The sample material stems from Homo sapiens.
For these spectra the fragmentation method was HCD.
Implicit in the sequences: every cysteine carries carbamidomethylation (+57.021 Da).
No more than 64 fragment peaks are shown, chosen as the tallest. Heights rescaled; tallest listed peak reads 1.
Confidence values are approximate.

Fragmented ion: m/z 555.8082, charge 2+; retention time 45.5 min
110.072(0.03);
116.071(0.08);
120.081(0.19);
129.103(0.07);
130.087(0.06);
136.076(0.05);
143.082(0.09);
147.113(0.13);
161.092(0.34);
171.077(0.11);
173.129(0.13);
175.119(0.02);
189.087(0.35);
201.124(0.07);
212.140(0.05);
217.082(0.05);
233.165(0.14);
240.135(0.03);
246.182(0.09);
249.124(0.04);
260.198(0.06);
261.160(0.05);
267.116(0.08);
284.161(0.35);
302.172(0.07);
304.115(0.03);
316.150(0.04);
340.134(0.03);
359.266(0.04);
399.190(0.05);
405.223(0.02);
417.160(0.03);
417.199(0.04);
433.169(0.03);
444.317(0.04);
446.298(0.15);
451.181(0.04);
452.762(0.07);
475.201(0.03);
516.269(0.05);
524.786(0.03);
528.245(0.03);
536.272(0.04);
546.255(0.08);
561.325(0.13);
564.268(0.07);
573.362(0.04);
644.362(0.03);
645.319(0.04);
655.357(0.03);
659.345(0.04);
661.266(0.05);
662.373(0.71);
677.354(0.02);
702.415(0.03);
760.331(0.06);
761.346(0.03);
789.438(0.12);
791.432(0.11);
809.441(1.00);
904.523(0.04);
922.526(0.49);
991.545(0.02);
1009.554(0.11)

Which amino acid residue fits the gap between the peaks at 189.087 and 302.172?
The spacing comes out at 113.085. That corresponds to leucine or isoleucine (L/I), residue mass 113.084.

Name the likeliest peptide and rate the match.
TSLFTDSLVK, probability 0.99

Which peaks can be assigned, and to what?
120.081 -> imm F, 129.103 -> y1-H2O, 130.087 -> y1-NH3, 147.113 -> y1, 161.092 -> a2, 171.077 -> b2-H2O, 173.129 -> internal-SL-CO, 189.087 -> b2, 201.124 -> internal-SL, 217.082 -> internal-TD, 233.165 -> internal-LF-CO, 246.182 -> y2, 249.124 -> internal-FT, 261.160 -> internal-LF, 284.161 -> b3-H2O, 302.172 -> b3, 304.115 -> internal-TDS, 316.150 -> internal-DSL, 359.266 -> y3, 405.223 -> y7(2+), 417.199 -> internal-TDSL, 446.298 -> y4, 451.181 -> internal-FTDS, 452.762 -> y8-H2O(2+), 561.325 -> y5, 644.362 -> y6-H2O, 662.373 -> y6, 791.432 -> y7-H2O, 809.441 -> y7, 904.523 -> y8-H2O, 922.526 -> y8, 991.545 -> y9-H2O, 1009.554 -> y9

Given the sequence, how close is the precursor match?
A theoretical m/z of 555.8057 puts the error at +4.5 ppm.